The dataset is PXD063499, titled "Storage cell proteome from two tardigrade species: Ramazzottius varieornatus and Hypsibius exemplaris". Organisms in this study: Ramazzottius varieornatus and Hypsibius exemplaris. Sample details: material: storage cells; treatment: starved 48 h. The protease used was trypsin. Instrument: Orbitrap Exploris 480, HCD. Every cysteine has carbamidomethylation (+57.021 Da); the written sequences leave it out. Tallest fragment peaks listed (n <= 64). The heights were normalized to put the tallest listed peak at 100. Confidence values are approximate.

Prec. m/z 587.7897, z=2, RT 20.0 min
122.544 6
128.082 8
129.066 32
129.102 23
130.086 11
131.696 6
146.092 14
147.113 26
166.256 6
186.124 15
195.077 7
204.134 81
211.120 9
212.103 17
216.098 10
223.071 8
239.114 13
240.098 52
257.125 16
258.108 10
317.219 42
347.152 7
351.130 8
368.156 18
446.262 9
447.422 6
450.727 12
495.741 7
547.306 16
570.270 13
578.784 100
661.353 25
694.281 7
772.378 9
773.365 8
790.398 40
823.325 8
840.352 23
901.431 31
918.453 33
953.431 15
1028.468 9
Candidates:
  QQQENTELGK: almost certain, 99%
Mods: none
Precursor mass error: +1.9 ppm
Share of listed intensity explained: 79%
Bonds covered: 8 of 9
Taxon: Ramazzottius varieornatus
Observed mass: 1173.565 Da
Annotated peaks: [(578.784, "precursor-H2O 2+"), (204.134, "y2"), (240.098, "b2-NH3"), (317.219, "y3"), (790.398, "y7"), (918.453, "y8"), (901.431, "y8-NH3"), (147.113, "y1"), (661.353, "y6"), (129.102, "y1-H2O"), (840.352, "b7-H2O"), (368.156, "b3-NH3"), (547.306, "y5"), (257.125, "b2"), (953.431, "b8-H2O"), (186.124, "y2-H2O"), (239.114, "b2-H2O"), (450.727, "y8-H2O 2+"), (130.086, "y1-NH3"), (258.108, "internal-QE"), (216.098, "internal-NT"), (772.378, "y7-H2O"), (446.262, "y4"), (1028.468, "b9"), (773.365, "y7-NH3")]